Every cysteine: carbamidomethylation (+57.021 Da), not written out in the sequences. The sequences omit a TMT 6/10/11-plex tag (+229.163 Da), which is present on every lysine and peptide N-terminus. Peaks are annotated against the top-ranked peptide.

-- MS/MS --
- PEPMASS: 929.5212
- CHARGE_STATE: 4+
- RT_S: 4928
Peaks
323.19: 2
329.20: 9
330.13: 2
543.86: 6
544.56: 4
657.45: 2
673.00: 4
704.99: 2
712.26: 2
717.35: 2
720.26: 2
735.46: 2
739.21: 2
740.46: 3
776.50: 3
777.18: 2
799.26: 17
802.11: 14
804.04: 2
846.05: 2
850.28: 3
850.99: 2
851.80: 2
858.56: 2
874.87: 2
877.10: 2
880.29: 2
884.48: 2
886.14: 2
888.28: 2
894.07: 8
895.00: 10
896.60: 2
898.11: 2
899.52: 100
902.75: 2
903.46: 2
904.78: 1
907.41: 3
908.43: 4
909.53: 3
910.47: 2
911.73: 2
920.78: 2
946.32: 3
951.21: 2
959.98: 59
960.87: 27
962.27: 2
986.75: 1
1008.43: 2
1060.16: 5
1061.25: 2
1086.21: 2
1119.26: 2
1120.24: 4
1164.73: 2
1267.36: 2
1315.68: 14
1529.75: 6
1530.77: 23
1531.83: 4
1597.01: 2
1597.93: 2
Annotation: 543.86: y(10)^2+, 802.11: y(15)^2+, 1060.16: y(20)^2+, 1597.01: b(9), 799.26: b(9)^2+, 959.98: b(12)^2+ +PPQ, 1315.68: b(19)^2+, 1597.93: b(9) isotope
Putative peptide: KLQQQQQQQPPQPPPPPPQPPQPQPGPLR
Probability correct: 0.60
Lower-ranked matches: none close
Observed mass: 3714.056 Da

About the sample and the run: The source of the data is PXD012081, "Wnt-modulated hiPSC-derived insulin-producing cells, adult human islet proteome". Organism(s): Homo sapiens. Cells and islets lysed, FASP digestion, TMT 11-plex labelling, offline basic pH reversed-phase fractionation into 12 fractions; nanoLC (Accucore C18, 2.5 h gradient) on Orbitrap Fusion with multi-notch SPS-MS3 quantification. Sample conditions: run type: fraction series; material: hiPSC-derived pancreatic endocrine cells and adult pancreatic islets (mixed in TMT pool); extract: basic pH reversed-phase peptide fraction. The sample was digested using trypsin. MS instrument: Orbitrap Fusion | fragmentation: CID. Expect fragment mass errors of up to 0.5 m/z.